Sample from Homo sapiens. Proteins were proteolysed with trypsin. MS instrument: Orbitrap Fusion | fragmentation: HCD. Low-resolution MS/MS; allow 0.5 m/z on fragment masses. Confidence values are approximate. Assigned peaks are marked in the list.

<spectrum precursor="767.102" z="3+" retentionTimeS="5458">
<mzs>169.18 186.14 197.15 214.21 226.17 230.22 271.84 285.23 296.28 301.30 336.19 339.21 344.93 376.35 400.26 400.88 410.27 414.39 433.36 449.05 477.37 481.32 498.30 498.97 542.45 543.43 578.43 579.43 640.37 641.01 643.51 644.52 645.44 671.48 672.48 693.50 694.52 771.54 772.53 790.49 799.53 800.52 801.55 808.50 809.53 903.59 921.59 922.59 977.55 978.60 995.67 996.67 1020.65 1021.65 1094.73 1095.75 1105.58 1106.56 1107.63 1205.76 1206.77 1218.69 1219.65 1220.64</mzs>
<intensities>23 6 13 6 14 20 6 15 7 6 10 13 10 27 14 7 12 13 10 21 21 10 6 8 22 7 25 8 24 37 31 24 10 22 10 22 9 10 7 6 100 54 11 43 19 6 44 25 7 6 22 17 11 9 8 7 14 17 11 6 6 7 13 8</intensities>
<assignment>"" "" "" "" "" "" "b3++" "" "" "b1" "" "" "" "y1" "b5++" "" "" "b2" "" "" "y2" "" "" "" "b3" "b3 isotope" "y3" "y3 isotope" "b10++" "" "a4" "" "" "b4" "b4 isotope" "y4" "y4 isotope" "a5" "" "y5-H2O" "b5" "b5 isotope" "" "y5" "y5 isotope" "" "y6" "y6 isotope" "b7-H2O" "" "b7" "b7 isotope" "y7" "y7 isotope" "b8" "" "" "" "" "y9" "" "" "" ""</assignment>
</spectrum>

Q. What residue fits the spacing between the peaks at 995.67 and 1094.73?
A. Gap 99.06: valine (V), residue mass 99.07.

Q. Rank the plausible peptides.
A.
* (+229.16)-ALQEQPVVNAVIDDTTK(+229.16) (secure)

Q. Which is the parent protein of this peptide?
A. Dihydrolipoyllysine-residue succinyltransferase component of 2-oxoglutarate dehydrogenase complex, mitochondrial (DLST, P36957), residues 291 to 307.

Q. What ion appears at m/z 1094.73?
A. The peak at m/z 1094.73 comes from b8, that is, the first 8 residues (ALQEQPVV), charge 1+.

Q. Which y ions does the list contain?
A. y1, y2, y3, y4, y5, y6, y7 and y9.